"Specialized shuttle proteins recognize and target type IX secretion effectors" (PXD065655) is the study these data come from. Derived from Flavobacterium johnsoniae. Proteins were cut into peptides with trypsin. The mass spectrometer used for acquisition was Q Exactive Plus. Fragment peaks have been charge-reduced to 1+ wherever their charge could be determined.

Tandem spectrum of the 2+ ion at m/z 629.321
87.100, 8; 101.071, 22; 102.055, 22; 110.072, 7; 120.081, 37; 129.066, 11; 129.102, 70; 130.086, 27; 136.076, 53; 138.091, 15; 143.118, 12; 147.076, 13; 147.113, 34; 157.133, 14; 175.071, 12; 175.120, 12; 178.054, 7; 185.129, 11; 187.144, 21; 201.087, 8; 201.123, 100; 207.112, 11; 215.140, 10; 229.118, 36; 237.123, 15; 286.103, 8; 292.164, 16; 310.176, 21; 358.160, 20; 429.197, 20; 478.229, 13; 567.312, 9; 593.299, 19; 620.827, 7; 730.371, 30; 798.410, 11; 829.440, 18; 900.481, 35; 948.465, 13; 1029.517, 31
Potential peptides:
1. DLEAVYKEYK - confident
Modified residues: none
Molecular formula: C58H88N12O19
Intensity explained: 66%
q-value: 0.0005
Precursor neutral mass: 1256.627 Da
Order not shown by the fragments: D1-L2, K7-E8
Fragment matches: imm(E) at 102.055; y1-H2O at 129.102; y1-NH3 at 130.086; imm(Y) at 136.076; y1 at 147.113; internal EA at 201.087; a2 at 201.123; b2 at 229.118; y2-H2O at 292.164; y2 at 310.176; b3 at 358.160; b4 at 429.197; y4 at 567.312; y5 at 730.371; y6 at 829.440; y7 at 900.481; b8 at 948.465; y8 at 1029.517